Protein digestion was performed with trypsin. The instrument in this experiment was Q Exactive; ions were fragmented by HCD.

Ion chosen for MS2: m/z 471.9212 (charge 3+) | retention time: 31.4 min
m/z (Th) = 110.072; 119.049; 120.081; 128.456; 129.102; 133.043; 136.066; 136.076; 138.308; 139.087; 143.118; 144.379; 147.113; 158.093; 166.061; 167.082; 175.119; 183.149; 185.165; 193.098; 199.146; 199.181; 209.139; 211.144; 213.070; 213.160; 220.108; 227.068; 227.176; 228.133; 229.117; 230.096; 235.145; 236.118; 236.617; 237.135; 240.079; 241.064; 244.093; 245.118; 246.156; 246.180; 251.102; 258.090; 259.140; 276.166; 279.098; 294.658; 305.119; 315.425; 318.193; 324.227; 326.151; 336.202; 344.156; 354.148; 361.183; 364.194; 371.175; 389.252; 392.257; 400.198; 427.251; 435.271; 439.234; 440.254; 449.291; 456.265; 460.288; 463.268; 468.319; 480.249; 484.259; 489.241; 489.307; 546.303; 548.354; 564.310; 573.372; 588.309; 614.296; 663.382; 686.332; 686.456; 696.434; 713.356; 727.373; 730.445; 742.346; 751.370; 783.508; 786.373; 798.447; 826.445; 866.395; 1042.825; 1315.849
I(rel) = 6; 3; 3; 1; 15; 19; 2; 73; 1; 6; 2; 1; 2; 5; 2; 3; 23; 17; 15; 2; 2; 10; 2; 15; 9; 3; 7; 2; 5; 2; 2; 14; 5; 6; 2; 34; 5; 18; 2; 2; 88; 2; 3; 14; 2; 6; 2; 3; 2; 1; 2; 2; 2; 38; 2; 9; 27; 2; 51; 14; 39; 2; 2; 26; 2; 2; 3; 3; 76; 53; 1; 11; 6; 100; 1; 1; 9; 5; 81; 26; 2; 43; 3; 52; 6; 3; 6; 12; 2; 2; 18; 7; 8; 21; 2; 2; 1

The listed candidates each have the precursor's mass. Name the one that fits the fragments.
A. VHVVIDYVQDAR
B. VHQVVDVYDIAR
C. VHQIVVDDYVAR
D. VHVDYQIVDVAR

Selected: A, VHVVIDYVQDAR. Compare the matched b and y ions: 14 for A, 3 for B, 3 for C and 6 for D.

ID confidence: 0.99
Interpreted peaks:
* 110.072 = imm H
* 136.076 = imm Y
* 158.093 = y1-NH3
* 175.119 = y1
* 185.165 = internal-VI-CO
* 199.146 = internal-VV
* 209.139 = a2
* 213.160 = internal-VI
* 228.133 = internal-VQ
* 229.117 = internal-ID
* 236.118 = y4-H2O²⁺
* 237.135 = b2
* 244.093 = internal-QD
* 246.156 = y2
* 251.102 = internal-DY-CO
* 279.098 = internal-DY
* 294.658 = y5²⁺
* 318.193 = b3-H2O
* 336.202 = b3
* 344.156 = y3-NH3
* 361.183 = y3
* 435.271 = b4
* 489.241 = y4
* 548.354 = b5
* 588.309 = y5
* 663.382 = b6
* 751.370 = y6
* 798.447 = a7
* 826.445 = b7
* 866.395 = y7